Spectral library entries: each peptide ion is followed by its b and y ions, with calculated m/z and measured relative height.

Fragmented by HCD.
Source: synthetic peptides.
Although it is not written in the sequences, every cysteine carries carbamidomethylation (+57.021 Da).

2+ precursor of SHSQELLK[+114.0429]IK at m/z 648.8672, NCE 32
"147.1128","190" y1
"225.0982","999" b2
"260.1969","70" y2
"312.1302","150" b3
"502.3347","210" y3
"569.2314","50" b5
"605.3511","240" y9++
"615.4188","70" y4
"682.3155","100" b6
"728.5029","100" y5
"795.3995","150" b7
"857.5455","90" y6
"985.6041","150" y7
"1037.5375","70" b8
"1072.6361","659" y8

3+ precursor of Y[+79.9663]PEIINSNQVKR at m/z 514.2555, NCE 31
"175.1190","203" y1
"303.2139","125" y2
"322.6956","47" y5++
"341.0897","733" b2
"366.2116","172" y6++
"402.2823","172" y3
"423.2330","624" y7++
"470.1323","140" b3
"479.7751","999" y8++
"530.3409","156" y4
"536.3171","702" y9++
"583.2164","125" b4
"600.8384","671" y10++
"644.3839","125" y5
"649.3647","390" y11++
"696.3004","47" b5
"731.4158","296" y6
"845.4588","546" y7
"958.5428","203" y8
"1071.6270","47" y9

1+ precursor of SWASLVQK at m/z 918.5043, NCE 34
"147.1128","170" y1
"274.1186","999" b2
"275.1714","529" y2
"345.1557","579" b3
"374.2398","749" y3
"432.1878","460" b4
"487.3239","230" y4
"545.2719","340" b5
"574.3559","260" y5
"644.3402","200" b6
"645.3930","230" y6

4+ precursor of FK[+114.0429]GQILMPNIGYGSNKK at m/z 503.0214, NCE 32
"147.1128","90" y1
"267.1557","20" y5++
"275.2078","40" y2
"288.1505","10" b4++
"344.6925","20" b5++
"359.8611","110" y10+++
"389.2507","40" y3
"390.2136","60" b2
"433.7402","30" y8++
"447.2350","30" b3
"476.2827","30" y4
"490.7616","30" y9++
"533.3042","160" y5
"539.2880","999" y10++
"575.2936","320" b4
"604.8082","310" y11++
"661.3503","40" y12++
"688.3777","549" b5
"696.3675","110" y6
"753.3890","480" y7
"801.4617","220" b6
"866.4730","180" y8
"932.5023","50" b7
"980.5160","160" y9
"1077.5687","140" y10

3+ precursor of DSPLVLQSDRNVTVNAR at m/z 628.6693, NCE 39
"175.1190","340" y1
"203.0663","60" b2
"246.1561","60" y2
"300.1190","70" b3
"360.1990","80" y3
"413.2031","110" b4
"459.2674","70" y4
"465.2674","380" y8++
"512.2715","30" b5
"522.7809","30" y9++
"560.3151","200" y5
"566.2969","130" y10++
"613.3122","50" b11++
"630.3262","320" y11++
"659.3835","90" y6
"686.8682","919" y12++
"713.3702","10" b13++
"736.4024","999" y13++
"773.4265","130" y7
"792.9445","559" y14++
"841.4708","230" y15++

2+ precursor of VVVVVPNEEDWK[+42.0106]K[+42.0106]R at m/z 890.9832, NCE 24
"175.1190","10" y1
"199.1441","120" b2
"298.2125","300" b3
"345.2245","10" y2
"397.2809","589" b4
"496.3493","180" b5
"515.3300","10" y3
"643.3122","310" y9++
"692.8464","100" y10++
"701.4093","30" y4
"742.3806","10" y11++
"791.9149","30" y12++
"816.4363","20" y5
"945.4789","20" y6
"1074.5215","10" y7
"1188.5643","20" y8
"1285.6172","999" y9
"1384.6855","130" y10
"1483.7540","50" y11
"1582.8224","10" y12

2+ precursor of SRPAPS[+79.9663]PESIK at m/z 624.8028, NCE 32
"147.1128","949" y1
"244.1404","589" b2
"260.1969","330" y2
"347.2289","500" y3
"412.2303","759" b4
"509.2831","140" b5
"573.3243","999" y5
"837.3754","280" y7
"902.3768","190" b8